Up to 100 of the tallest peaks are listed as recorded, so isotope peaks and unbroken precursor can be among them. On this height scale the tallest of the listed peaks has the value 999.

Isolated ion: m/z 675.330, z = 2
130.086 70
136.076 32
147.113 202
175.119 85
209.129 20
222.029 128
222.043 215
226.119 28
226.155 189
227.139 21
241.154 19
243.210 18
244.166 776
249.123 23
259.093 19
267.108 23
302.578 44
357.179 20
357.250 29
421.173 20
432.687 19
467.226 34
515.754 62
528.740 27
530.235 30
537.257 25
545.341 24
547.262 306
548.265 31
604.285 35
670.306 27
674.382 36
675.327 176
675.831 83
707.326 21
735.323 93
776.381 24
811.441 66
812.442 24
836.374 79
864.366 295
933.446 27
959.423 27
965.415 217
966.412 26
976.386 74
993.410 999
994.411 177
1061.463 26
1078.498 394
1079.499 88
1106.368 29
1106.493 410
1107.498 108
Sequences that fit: {"RFQDGMEELPK": "99%"}
PTMs: none
Molecular formula: C58H92N16O19S
Monoisotopic mass: 1348.6445 Da
Matched intensity: 81%
Bond coverage: 7 of 10
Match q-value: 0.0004
Stretches of unproven order: R1-D4
Peak identities: 130.086 -> y1-NH3 | 147.113 -> y1 | 226.155 -> y2-H2O | 227.139 -> y2-NH3 | 244.166 -> y2 | 259.093 -> int(EE) | 357.250 -> y3 | 432.687 -> b7 2+ | 530.235 -> b4-NH3 | 547.262 -> b4 | 548.265 -> b4 iso1 | 604.285 -> b5 | 675.327 -> precursor 2+ | 675.831 -> precursor 2+ iso1 | 707.326 -> a6 | 735.323 -> b6 | 836.374 -> a7 | 864.366 -> b7 | 965.415 -> a8 | 966.412 -> a8 iso1 | 976.386 -> b8-NH3 | 993.410 -> b8 | 994.411 -> b8 iso1 | 1078.498 -> a9 | 1079.499 -> a9 iso1 | 1106.493 -> b9 | 1107.498 -> b9 iso1

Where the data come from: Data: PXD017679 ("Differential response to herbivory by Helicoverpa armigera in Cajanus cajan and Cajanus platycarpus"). Derived from Cajanus cajan. Experimental condition: material: leaf. Proteins were proteolysed with trypsin. The instrument used was Q Exactive HF.